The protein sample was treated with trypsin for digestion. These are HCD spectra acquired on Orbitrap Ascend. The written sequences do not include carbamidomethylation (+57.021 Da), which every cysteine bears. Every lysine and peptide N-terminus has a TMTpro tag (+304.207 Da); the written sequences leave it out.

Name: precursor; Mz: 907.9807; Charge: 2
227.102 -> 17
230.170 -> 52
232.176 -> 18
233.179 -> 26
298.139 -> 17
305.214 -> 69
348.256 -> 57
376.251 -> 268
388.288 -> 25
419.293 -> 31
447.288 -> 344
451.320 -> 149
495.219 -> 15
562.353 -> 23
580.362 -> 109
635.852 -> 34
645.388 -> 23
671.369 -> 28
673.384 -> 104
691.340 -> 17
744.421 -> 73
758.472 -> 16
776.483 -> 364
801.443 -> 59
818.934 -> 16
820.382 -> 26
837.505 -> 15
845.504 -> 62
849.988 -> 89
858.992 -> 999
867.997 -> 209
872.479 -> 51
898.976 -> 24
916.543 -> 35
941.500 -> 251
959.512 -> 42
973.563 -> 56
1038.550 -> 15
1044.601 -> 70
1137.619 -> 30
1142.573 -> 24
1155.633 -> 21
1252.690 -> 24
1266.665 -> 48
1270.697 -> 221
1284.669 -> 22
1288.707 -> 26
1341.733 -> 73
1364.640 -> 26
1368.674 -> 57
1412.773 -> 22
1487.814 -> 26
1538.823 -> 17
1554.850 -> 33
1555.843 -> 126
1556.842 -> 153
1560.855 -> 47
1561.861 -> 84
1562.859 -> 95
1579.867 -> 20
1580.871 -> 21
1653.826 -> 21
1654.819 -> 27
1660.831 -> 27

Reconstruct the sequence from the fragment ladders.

With m/z 907.9807 and charge 2+, the precursor has a neutral mass of 1813.947 Da.

y series | from C-terminus | start H2O + H+ (19.018):
y1 451.320: +432.302 = K(+304.21)
y2 580.362: +129.042 = E
y4 776.483: +196.121 = perhaps P + V (order unknown)
y ion 1142.573: +366.090 = an unassigned stretch
y ion 1368.674: +226.101 = perhaps E + P (order unknown)
Going from the last y ion to the whole peptide (MH+): 446.28 = maybe A + A, after taking off the terminal +304.21

Stepping through the b ions from the N-terminus, beginning from a proton (1.007):
b1 376.251: +375.244 = A with the terminal +304.21
b2 447.288: +71.037 = A
b4 673.384: +226.096 = perhaps E + P (order unknown)
b5 744.421: +71.037 = A
b6 801.443: +57.022 = G
b7 872.479: +71.036 = A
b ion 1364.640: +492.161 = an unassigned stretch
Mass difference, last b ion to MH+ minus H2O: 432.30 = K(+304.21)

Joining the ladders at b 872.479 and y 776.483: 167.00 = S(+79.97)

The steps fix AA[226.096 Da]AGAS[Phospho][196.121 Da]EK, where a mass stands for residues that they leave open.

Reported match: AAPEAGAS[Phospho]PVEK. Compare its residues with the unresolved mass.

226.096 = PE (calculated 226.095)
196.121 = PV (calculated 196.121)
Total: 1813.947 Da calculated, 1813.947 Da from the precursor.

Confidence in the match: 99%
Ions assigned:
  451.320 y1
  580.362 y2
  776.483 y4
  1142.573 y8
  1368.674 y10
  376.251 b1
  447.288 b2
  673.384 b4
  744.421 b5
  801.443 b6
  872.479 b7
  1364.640 b11
  562.353 y2-H2O
  758.472 y4-H2O
  845.504 y5-H3PO4
  916.543 y6-H3PO4
  973.563 y7-H3PO4
  1044.601 y8-H3PO4
  1270.697 y10-H3PO4
  635.852 y10-H3PO4++
  1341.733 y11-H3PO4
  671.369 y11-H3PO4++
  941.500 b8-H3PO4
  1038.550 b9-H3PO4
  1137.619 b10-H3PO4
  1266.665 b11-H3PO4
  348.256 a1
  419.293 a2
  645.388 a4
  858.992 prec-H3PO4++
  898.976 prec-H2O++
  227.102 int. PE
  298.139 int. APE
  305.214 whole tag